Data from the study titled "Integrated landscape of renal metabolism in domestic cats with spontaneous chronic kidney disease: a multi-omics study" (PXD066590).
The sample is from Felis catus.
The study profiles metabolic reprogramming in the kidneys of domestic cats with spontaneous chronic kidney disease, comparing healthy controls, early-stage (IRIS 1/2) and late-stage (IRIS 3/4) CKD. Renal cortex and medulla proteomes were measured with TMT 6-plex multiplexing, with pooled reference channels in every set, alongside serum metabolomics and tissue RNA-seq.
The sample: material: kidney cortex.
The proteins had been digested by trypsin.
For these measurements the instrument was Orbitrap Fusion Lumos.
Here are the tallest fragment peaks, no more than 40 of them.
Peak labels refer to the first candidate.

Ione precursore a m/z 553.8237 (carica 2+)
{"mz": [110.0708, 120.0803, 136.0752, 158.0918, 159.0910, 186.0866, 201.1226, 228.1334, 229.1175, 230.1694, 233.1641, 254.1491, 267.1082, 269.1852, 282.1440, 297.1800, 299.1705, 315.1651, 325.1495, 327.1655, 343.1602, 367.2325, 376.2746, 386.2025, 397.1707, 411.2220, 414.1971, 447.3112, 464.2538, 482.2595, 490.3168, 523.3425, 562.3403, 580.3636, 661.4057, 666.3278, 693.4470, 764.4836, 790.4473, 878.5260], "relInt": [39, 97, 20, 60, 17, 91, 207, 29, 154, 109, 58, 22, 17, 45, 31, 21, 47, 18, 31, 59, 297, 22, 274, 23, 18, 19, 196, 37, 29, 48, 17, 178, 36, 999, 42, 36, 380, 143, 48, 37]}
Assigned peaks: imm. F = 120.0803, internal NA-CO = 158.0918, internal NA = 186.0866, a2 = 201.1226, internal LN = 228.1334, b2 = 229.1175, cleaved tag = 230.1694, internal LNA = 299.1705, a3 = 315.1651, b3-H2O = 325.1495, b3 = 343.1602, y1 = 376.2746, a4 = 386.2025, b4-NH3 = 397.1707, b4 = 414.1971, y2 = 523.3425, y3 = 580.3636, y4 = 693.4470, y5 = 764.4836, y6 = 878.5260
First choice: DLNALGFK[+229.1629]
Confidence: 0.99
Molecular formula: C48[13C]4H84N11[15N]O14 | Calculated mass: 1105.6334 Da | Mass error: -0.5 ppm | Share of listed intensity explained: 84% | Backbone bonds with an ion: 6 of 7 | Organism: Felis catus | Observed mass: 1105.633 Da